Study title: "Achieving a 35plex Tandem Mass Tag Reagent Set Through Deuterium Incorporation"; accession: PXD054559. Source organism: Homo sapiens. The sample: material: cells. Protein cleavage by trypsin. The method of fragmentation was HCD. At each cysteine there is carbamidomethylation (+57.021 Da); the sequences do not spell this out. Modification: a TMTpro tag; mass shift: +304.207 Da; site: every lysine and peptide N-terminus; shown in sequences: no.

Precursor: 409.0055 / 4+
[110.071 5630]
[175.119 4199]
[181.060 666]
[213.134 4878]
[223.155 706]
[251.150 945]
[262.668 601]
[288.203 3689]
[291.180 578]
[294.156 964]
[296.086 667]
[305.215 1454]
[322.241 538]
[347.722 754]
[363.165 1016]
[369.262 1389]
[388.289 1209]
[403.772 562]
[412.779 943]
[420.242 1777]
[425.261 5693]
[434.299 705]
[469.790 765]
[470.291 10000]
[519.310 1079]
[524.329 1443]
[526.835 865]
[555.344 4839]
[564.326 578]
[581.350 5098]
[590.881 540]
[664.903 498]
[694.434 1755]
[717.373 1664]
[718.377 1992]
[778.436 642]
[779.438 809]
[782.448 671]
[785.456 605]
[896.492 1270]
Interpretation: KSDLGVHLR
Assignment confidence: 99%
PTMs: only the fixed ones
Mass error: -2.4 ppm
Matched intensity: 79%
Backbone bonds with an ion: 8 of 8
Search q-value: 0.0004
Protein's organism: Homo sapiens
Precursor neutral mass: 1631.993 Da
Order taken from the database: none
Assignments:
175.119 → y1
288.203 → y2
425.261 → y3
213.134 → y3++
524.329 → y4
262.668 → y4++
581.350 → y5
291.180 → y5++
694.434 → y6
347.722 → y6++
896.492 → y8
369.262 → b1++
412.779 → b2++
470.291 → b3++
526.835 → b4++
555.344 → b5++
564.326 → y5-NH3
403.772 → b2-H2O++
223.155 → internal-HL-CO
251.150 → internal-HL
294.156 → internal-GVH
110.071 → Imm-H
305.215 → whole tag